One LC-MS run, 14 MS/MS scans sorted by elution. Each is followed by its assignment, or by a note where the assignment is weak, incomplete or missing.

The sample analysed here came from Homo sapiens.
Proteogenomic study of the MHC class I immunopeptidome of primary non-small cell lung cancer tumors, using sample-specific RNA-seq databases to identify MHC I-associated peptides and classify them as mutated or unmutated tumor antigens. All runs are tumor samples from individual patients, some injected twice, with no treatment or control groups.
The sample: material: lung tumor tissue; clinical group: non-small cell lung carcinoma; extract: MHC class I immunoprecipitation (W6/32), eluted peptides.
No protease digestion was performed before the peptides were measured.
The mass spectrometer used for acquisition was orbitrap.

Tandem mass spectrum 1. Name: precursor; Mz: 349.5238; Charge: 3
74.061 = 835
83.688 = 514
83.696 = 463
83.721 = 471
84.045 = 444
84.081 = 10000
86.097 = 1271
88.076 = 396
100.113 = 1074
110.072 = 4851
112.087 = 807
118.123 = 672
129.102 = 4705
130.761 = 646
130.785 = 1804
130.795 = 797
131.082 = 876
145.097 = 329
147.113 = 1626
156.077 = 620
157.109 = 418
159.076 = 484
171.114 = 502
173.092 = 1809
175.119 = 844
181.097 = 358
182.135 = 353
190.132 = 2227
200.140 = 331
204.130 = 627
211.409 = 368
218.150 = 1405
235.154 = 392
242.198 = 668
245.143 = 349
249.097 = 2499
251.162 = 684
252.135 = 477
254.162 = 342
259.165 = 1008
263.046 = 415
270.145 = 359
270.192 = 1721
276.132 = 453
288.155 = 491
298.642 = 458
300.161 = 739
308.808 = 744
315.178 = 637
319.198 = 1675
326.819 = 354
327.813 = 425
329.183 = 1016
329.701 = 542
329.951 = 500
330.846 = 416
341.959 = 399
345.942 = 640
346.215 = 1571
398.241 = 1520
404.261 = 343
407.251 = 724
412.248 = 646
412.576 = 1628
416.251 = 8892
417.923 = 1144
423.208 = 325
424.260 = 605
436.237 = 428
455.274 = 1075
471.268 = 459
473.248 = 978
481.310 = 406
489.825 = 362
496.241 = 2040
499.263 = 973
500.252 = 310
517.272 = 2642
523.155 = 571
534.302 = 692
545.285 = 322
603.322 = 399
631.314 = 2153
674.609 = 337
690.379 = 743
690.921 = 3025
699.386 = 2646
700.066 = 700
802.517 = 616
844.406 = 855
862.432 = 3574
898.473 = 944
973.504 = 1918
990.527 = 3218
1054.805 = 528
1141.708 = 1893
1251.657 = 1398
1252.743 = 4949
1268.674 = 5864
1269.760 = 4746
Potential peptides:
1. SARTTNPTAK, 99%
Mods: none; Precursor mass error: -2.0 ppm; From protein: Talin-1 (TLN1, Q9Y490); Neutral mass: 1045.550 Da
Assigned peaks: 147.113: y(1), 74.061: y(1)++, 218.150: y(2), 319.198: y(3), 416.251: y(4), 159.076: b(2), 315.178: b(3), 517.272: b(5), 631.314: b(6), 129.102: y(1)-H2O, 200.140: y(2)-H2O, 398.241: y(4)-H2O, 436.237: y(8)-NH3++, 499.263: b(5)-H2O, 500.252: b(5)-NH3, 131.082: a(2), 603.322: a(6), 84.081: Imm-K-NH3, 112.087: Imm-R-NH3

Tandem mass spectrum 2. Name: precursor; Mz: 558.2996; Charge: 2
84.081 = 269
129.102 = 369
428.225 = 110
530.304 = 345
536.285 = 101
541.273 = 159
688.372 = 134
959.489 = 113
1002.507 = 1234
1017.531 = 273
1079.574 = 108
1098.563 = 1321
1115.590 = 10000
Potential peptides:
1. RAAENRQGTL, 60%
Neutral mass: 1114.585 Da
Assigned peaks: 688.372: y(6), 959.489: y(9), 428.225: b(4), 1115.590: parent

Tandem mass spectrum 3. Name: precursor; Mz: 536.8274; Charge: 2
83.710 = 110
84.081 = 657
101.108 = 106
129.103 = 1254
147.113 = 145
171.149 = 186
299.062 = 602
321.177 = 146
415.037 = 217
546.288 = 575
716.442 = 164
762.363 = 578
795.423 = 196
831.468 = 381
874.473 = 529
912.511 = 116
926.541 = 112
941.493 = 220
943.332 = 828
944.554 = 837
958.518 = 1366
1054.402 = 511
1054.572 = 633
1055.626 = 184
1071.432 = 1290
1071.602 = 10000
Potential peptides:
1. KLDQTIARK, 90%
Mods: none; Precursor mass error: +0.2 ppm; From protein: SWI/SNF-related matrix-associated actin-dependent regulator of chromatin subfamily D member 2 (SMARCD2, Q92925); Neutral mass: 1071.640 Da
Assigned peaks: 147.113: y(1), 716.442: y(6), 831.468: y(7), 944.554: y(8), 926.541: b(8), 129.103: y(1)-H2O, 101.108: a(1), 84.081: Imm-K-NH3

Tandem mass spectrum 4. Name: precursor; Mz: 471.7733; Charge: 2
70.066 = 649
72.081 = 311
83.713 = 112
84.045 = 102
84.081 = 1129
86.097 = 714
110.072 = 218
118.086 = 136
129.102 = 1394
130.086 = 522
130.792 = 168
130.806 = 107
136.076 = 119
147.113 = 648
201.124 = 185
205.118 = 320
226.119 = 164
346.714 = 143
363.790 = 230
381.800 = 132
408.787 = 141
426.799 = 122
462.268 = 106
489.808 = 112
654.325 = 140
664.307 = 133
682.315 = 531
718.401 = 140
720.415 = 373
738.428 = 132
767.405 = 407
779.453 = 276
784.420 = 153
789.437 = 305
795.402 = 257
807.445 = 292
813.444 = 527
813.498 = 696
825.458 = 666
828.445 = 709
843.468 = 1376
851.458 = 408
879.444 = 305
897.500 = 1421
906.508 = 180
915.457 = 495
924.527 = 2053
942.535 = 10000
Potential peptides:
1. EVRKPGASV, 75%
Neutral mass: 941.532 Da
Assigned peaks: 118.086: y(1), 205.118: y(2), 813.498: y(8), 738.428: b(7), 825.458: b(8), 720.415: b(7)-H2O, 807.445: b(8)-H2O, 201.124: a(2), 942.535: parent, 70.066: Imm-P, 72.081: Imm-V, 84.045: Imm-E-H2O, 84.081: Imm-K-NH3

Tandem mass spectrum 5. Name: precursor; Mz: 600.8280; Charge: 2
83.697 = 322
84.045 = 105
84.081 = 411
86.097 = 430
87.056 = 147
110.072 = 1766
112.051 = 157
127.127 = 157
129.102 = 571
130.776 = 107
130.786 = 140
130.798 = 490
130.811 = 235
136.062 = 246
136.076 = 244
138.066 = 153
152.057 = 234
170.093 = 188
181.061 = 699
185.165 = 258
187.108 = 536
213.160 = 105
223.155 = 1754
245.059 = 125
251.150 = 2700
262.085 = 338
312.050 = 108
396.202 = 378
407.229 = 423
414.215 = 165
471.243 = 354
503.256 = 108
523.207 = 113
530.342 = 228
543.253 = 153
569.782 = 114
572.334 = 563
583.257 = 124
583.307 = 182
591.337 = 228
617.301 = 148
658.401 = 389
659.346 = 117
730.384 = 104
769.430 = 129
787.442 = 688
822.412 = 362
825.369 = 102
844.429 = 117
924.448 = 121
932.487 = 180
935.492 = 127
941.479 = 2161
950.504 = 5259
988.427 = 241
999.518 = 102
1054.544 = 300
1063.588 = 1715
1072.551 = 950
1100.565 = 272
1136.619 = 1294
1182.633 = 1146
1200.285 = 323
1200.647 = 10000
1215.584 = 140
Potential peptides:
1. HLYEQGGRLK, 99%
Mods: none; Precursor mass error: +0.3 ppm; From protein: Ubinuclein-1 (UBN1, Q9NPG3); Neutral mass: 1199.641 Da
Assigned peaks: 530.342: y(5), 658.401: y(6), 787.442: y(7), 950.504: y(8), 1063.588: y(9), 251.150: b(2), 414.215: b(3), 543.253: b(4), 1054.544: b(9), 129.102: y(1)-H2O, 769.430: y(7)-H2O, 932.487: y(8)-H2O, 396.202: b(3)-H2O, 223.155: a(2), 1200.647: parent, 84.045: Imm-E-H2O, 84.081: Imm-K-NH3, 86.097: Imm-L/I, 110.072: Imm-H, 136.076: Imm-Y

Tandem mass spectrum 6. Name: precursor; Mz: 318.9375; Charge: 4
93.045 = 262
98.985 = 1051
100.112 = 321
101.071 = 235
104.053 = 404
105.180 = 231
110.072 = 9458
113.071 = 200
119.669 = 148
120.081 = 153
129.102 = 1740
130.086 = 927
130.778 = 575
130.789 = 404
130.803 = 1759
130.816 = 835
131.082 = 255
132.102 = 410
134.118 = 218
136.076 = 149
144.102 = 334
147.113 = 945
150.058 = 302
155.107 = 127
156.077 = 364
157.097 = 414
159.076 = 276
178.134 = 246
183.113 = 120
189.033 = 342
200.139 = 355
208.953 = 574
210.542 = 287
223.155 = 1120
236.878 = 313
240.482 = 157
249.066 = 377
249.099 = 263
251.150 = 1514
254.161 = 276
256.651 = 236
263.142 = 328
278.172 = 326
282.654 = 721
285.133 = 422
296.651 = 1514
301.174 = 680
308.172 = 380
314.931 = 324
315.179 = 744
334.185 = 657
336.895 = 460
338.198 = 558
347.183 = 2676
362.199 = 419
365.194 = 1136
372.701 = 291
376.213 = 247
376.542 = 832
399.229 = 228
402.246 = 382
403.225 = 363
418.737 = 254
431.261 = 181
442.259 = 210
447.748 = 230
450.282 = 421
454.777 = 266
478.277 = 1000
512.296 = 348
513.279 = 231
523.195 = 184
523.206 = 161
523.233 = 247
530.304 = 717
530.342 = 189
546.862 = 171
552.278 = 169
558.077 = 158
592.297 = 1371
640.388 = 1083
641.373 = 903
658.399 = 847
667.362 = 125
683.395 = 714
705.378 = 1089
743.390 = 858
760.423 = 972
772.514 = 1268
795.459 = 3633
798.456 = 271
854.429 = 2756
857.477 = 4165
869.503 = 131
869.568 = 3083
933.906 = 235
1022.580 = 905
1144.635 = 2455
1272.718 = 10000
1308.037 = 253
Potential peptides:
1. HINIHQLRNK, 99%
Mods: none; Precursor mass error: -0.2 ppm; From protein: Hematopoietic lineage cell-specific protein (HCLS1, P14317); Neutral mass: 1271.721 Da
Assigned peaks: 147.113: y(1), 131.082: y(2)++, 530.342: y(4), 658.399: y(5), 795.459: y(6), 454.777: y(7)++, 1022.580: y(8), 251.150: b(2), 365.194: b(3), 478.277: b(4), 308.172: b(5)++, 743.390: b(6), 338.198: b(8)+++, 376.213: b(9)+++, 129.102: y(1)-H2O, 130.086: y(1)-NH3, 641.373: y(5)-NH3, 347.183: b(3)-H2O, 223.155: a(2), 450.282: a(4), 512.296: internal-QLRN, 101.071: Imm-Q, 110.072: Imm-H

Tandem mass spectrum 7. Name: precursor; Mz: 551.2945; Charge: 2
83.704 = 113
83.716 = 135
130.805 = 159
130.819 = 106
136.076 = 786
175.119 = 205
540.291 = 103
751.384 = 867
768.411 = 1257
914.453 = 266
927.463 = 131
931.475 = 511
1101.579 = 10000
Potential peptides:
1. GLYPNPRER, 90%
Mods: none; Precursor mass error: +1.6 ppm; From protein: Chitotriosidase-1 (CHIT1, Q13231); Neutral mass: 1100.574 Da
Assigned peaks: 175.119: y(1), 768.411: y(6), 931.475: y(7), 927.463: b(8), 540.291: y(4)-NH3, 751.384: y(6)-NH3, 914.453: y(7)-NH3, 1101.579: parent, 136.076: Imm-Y

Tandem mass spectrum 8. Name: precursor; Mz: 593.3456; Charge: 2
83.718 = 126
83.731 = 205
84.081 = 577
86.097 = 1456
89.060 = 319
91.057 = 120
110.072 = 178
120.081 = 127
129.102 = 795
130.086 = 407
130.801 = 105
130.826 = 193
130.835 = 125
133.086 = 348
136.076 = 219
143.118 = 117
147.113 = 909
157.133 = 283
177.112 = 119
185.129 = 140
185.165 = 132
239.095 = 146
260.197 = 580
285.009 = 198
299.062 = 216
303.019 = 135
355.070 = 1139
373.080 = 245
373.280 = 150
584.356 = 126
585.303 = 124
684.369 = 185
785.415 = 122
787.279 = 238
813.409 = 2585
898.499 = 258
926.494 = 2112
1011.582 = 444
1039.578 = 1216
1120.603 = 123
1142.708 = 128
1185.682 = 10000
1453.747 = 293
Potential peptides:
1. AVREEVEILK, 65%
2. LGEREVELLK, 35%
Neutral mass: 1184.677 Da
Assigned peaks for the first candidate: 147.113: y(1), 260.197: y(2), 373.280: y(3), 585.303: b(5), 684.369: b(6), 813.409: b(7), 926.494: b(8), 1039.578: b(9), 129.102: y(1)-H2O, 130.086: y(1)-NH3, 143.118: a(2), 785.415: a(7), 898.499: a(8), 1011.582: a(9), 1185.682: parent, 84.081: Imm-K-NH3, 86.097: Imm-L/I

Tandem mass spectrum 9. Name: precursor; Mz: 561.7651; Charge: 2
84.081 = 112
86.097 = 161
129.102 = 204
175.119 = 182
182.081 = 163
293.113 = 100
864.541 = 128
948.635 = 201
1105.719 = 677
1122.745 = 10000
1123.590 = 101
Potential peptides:
1. SAKNPWQEY, 60%
Neutral mass: 1121.516 Da
Assigned peaks: 182.081: y(1), 293.113: y(2)-H2O, 84.081: Imm-K-NH3

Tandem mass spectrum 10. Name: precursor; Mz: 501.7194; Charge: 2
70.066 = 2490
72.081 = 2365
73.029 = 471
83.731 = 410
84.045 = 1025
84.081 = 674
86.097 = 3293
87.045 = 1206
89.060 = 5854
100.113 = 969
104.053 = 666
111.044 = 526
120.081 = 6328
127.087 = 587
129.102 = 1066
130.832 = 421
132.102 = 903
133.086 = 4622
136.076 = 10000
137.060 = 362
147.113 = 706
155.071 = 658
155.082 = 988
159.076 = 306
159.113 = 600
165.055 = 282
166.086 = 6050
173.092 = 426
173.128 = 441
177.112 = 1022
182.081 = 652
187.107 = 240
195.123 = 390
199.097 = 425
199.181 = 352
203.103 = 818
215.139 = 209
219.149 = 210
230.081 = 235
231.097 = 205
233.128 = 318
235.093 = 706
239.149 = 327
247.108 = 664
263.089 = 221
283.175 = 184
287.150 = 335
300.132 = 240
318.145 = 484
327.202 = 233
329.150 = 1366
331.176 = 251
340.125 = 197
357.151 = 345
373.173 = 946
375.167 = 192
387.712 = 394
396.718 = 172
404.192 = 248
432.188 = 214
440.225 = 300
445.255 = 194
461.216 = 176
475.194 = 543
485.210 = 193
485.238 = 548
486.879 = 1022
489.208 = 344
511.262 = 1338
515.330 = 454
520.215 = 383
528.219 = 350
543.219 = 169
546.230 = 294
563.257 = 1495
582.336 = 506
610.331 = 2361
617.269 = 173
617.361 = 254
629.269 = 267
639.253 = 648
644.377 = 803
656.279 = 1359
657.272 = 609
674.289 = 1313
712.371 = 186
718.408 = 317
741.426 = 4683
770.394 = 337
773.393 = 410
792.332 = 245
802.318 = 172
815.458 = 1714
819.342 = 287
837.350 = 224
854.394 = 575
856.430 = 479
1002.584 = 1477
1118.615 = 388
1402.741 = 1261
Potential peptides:
1. GPYGGGGQYF, 99%
Mods: none; Precursor mass error: -0.0 ppm; Neutral mass: 1001.424 Da
Assigned peaks: 166.086: y(1), 329.150: y(2), 155.082: b(2), 318.145: b(3), 375.167: b(4), 432.188: b(5), 489.208: b(6), 546.230: b(7), 674.289: b(8), 837.350: b(9), 300.132: b(3)-H2O, 528.219: b(7)-H2O, 656.279: b(8)-H2O, 819.342: b(9)-H2O, 127.087: a(2), 404.192: a(5), 461.216: a(6), 70.066: Imm-P, 84.045: Imm-Q-NH3, 120.081: Imm-F, 136.076: Imm-Y

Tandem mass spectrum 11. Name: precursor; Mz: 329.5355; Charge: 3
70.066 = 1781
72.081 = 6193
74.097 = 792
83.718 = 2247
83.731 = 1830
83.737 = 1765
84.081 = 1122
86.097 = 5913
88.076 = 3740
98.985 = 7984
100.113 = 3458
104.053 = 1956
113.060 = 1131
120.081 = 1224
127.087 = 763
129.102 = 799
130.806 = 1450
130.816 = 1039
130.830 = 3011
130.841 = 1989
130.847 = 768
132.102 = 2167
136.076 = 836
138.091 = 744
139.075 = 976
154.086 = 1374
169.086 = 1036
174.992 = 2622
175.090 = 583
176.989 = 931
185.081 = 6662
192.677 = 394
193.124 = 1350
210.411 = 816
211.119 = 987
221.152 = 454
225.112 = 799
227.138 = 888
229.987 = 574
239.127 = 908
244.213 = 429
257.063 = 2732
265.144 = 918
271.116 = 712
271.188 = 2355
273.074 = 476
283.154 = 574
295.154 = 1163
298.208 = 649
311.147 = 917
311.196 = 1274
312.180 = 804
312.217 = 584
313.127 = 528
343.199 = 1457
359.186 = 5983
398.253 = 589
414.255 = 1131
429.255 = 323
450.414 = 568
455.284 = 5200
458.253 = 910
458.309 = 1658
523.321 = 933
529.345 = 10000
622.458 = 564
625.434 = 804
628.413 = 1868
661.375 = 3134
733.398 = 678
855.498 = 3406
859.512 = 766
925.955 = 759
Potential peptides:
1. RAMVARLGL, 99%
Mods: none; Precursor mass error: -0.8 ppm; From protein: Signal transducer CD24 (CD24, P25063); Neutral mass: 985.585 Da
Assigned peaks: 132.102: y(1), 458.309: y(4), 529.345: y(5), 628.413: y(6), 359.186: b(3), 458.253: b(4), 343.199: b(6)++, 855.498: b(8), 211.119: b(2)-NH3, 398.253: internal-ARLG, 72.081: Imm-V, 86.097: Imm-L/I, 104.053: Imm-M

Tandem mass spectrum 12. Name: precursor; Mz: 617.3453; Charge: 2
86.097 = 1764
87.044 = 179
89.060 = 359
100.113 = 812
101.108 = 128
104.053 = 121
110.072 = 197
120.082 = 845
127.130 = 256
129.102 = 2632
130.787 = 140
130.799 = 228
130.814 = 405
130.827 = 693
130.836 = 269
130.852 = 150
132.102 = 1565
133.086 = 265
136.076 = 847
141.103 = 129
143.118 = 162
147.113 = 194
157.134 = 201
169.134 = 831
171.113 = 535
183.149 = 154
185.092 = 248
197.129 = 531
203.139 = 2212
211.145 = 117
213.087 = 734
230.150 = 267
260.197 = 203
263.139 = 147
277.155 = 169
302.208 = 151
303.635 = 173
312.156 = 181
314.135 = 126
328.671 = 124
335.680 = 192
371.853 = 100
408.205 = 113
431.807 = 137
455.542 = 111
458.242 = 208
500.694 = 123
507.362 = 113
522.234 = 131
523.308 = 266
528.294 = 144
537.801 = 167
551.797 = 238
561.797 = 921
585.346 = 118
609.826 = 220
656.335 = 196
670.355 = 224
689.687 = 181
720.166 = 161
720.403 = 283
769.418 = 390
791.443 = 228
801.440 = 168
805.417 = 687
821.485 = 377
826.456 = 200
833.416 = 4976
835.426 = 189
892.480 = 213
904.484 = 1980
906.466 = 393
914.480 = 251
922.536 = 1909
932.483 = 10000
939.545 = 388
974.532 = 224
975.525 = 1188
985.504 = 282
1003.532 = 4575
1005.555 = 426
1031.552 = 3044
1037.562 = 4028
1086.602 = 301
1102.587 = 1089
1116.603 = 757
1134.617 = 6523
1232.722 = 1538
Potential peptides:
1. VPDTSRIYVAL, 99%
Mods: none; Precursor mass error: -0.4 ppm; From protein: Protein UXT (UXT, Q9UBK9); Neutral mass: 1232.676 Da
Assigned peaks: 132.102: y(1), 203.139: y(2), 302.208: y(3), 821.485: y(7), 922.536: y(8), 1037.562: y(9), 1134.617: y(10), 197.129: b(2), 312.156: b(3), 656.335: b(6), 328.671: b(6)++, 769.418: b(7), 932.483: b(8), 1031.552: b(9), 1102.587: b(10), 551.797: b(10)++, 1116.603: y(10)-H2O, 914.480: b(8)-H2O, 169.134: a(2), 904.484: a(8), 143.118: internal-VA-CO, 171.113: internal-VA, 185.092: internal-PD-CO, 213.087: internal-PD, 263.139: internal-YV, 277.155: internal-IY, 314.135: internal-PDT, 670.355: internal-PDTSRI, 86.097: Imm-L/I, 136.076: Imm-Y

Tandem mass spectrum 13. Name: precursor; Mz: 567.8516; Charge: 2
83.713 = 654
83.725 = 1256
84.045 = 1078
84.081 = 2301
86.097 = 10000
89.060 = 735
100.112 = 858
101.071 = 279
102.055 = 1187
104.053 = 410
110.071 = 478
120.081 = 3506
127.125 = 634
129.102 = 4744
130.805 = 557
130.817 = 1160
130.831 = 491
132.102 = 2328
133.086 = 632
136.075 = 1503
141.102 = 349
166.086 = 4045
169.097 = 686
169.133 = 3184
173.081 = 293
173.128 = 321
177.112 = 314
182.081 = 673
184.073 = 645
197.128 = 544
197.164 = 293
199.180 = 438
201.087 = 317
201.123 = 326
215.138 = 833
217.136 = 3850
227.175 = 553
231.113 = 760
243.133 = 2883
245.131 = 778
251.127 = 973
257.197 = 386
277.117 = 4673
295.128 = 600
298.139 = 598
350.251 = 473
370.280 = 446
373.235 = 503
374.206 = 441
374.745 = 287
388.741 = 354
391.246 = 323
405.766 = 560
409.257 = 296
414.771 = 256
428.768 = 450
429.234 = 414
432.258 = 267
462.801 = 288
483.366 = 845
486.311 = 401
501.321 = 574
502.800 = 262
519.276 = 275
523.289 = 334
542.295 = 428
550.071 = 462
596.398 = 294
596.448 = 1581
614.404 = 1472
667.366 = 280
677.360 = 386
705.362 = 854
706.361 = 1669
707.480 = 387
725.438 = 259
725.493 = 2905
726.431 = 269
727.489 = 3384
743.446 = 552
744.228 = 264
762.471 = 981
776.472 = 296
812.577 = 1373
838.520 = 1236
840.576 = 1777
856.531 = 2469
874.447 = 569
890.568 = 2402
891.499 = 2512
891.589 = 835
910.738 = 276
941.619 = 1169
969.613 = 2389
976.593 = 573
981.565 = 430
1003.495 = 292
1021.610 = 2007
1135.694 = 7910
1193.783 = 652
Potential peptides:
1. LMKKIILEF, 99%
Mods: none; Precursor mass error: +0.4 ppm; From protein: Probable helicase senataxin (SETX, Q7Z333); Neutral mass: 1133.689 Da
Assigned peaks: 166.086: y(1), 295.128: y(2), 762.471: y(6), 890.568: y(7), 1021.610: y(8), 245.131: b(2), 501.321: b(4), 614.404: b(5), 727.489: b(6), 840.576: b(7), 969.613: b(8), 277.117: y(2)-H2O, 502.800: y(8)-NH3++, 596.398: b(5)-H2O, 217.136: a(2), 812.577: a(7), 941.619: a(8), 370.280: internal-KKI, 483.366: internal-KKII, 84.045: Imm-E-H2O, 84.081: Imm-K-NH3, 86.097: Imm-L/I, 102.055: Imm-E, 104.053: Imm-M, 120.081: Imm-F

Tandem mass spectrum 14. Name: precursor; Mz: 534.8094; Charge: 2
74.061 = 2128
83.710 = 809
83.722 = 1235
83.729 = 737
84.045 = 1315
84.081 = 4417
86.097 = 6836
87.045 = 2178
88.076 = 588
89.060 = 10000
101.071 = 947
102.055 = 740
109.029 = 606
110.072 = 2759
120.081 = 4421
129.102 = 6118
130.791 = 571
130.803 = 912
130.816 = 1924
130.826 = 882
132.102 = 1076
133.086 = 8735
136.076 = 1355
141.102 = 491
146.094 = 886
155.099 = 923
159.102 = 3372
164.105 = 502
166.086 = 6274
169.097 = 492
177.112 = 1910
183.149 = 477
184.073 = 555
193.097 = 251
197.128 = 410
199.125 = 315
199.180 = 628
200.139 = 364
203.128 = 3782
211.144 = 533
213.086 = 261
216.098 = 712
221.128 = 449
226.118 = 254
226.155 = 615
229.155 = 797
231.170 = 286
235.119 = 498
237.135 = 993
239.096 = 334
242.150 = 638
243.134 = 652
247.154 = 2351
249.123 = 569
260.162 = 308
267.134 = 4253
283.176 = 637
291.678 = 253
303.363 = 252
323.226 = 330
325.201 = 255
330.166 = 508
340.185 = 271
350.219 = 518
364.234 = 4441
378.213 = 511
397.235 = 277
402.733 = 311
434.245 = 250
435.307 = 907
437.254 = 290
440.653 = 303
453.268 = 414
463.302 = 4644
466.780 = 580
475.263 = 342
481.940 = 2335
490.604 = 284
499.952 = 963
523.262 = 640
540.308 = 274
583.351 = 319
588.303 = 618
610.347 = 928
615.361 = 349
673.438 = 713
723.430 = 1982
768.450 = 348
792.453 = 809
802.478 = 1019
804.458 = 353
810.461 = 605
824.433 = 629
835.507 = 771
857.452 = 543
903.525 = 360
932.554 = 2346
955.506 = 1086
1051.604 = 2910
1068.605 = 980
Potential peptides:
1. LIHVPLETF, 99%
Mods: none; Precursor mass error: +2.5 ppm; From protein: SH2B adapter protein 2 (SH2B2, O14492); Neutral mass: 1067.604 Da
Assigned peaks: 166.086: y(1), 267.134: y(2), 364.234: b(3), 463.302: b(4), 673.438: b(6), 802.478: b(7), 903.525: b(8), 249.123: y(2)-H2O, 588.303: y(5)-H2O, 824.433: y(7)-H2O, 199.180: a(2), 435.307: a(4), 1068.605: parent, 340.185: internal-PLE, 350.219: internal-IHV, 74.061: Imm-T, 84.045: Imm-E-H2O, 86.097: Imm-L/I, 102.055: Imm-E, 110.072: Imm-H, 120.081: Imm-F